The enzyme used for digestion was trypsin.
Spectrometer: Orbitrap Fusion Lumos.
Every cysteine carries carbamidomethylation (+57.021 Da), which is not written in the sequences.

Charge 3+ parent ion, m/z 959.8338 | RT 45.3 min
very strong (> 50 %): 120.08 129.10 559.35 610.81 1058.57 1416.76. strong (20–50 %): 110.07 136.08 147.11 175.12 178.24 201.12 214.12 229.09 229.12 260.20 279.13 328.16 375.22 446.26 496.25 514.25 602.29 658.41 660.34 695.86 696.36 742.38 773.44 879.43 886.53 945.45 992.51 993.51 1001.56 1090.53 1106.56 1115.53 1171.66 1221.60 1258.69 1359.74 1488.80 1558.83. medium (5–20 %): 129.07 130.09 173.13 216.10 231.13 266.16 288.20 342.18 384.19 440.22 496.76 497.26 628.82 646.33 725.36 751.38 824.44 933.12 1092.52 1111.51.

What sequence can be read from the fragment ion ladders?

For the precursor at m/z 959.8338 in charge state 3+, the neutral mass is 2876.480 Da.

With water plus a proton (19.018) as the starting point, the y ladder from the C-terminus reads:
y1 147.11: +128.09 = K
y2 260.20: +113.09 = L/I
y3 375.22: +115.02 = D
y4 446.26: +71.04 = A
y5 559.35: +113.09 = L/I
y6 658.41: +99.06 = V
y7 773.44: +115.03 = D
y8 886.53: +113.09 = L/I
y9 1001.56: +115.03 = D
y10 1058.57: +57.01 = G
y11 1171.66: +113.09 = L/I
y12 1258.69: +87.03 = S
y13 1359.74: +101.05 = T
y14 1416.76: +57.02 = G
y16 1558.83: +142.07 = maybe A + A
Spacing between the final y ion and MH+: 1318.66 = a gap that this step does not resolve

b series, N-terminal residue first, counted from a proton (1.007):
b2 266.16: +265.15 = a gap that could be H + K
b 751.38: +485.22 = a gap that this step does not resolve
b 879.43: +128.05 = Q
b 992.51: +113.08 = L/I
b 1106.56: +114.05 = N

The complement of y 1558.83 lies 213.10 from b 1106.56: a gap that could be G + R, or N + V

Result: {265.15}{485.22}QLN{213.10}{142.07}GTSLGDLDVLADLK, incomplete where a mass is shown. Each L may be isoleucine.

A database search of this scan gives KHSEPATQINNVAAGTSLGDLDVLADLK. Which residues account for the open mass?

265.15 Da is KH, whose residues add up to 265.154.
485.22 Da is SEPAT, whose residues add up to 485.212.
213.10 Da is NV, whose residues add up to 213.111.
142.07 Da is AA, whose residues add up to 142.074.
Total: 2876.488 Da calculated, 2876.480 Da from the precursor.

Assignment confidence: almost certain, 99%
Peak identities: 147.11 y1; 260.20 y2; 375.22 y3; 446.26 y4; 559.35 y5; 658.41 y6; 773.44 y7; 886.53 y8; 1001.56 y9; 1058.57 y10; 1171.66 y11; 1258.69 y12; 1359.74 y13; 1416.76 y14; 1558.83 y16; 266.16 b2; 751.38 b7; 879.43 b8; 440.22 b8++; 992.51 b9; 496.76 b9++; 1106.56 b10; 610.81 b11++; 660.34 b12++; 695.86 b13++; 129.10 y1-H2O; 130.09 y1-NH3; 602.29 b11-NH3++; 129.07 int AG; 173.13 int SL-CO; 201.12 int SL; 214.12 int NV; 229.09 int NN; 229.12 int DL; 328.16 int NNV; 342.18 int INN; 110.07 imm H; 497.26 b9++ iso1; 696.36 b13++ iso1; 993.51 b9 iso1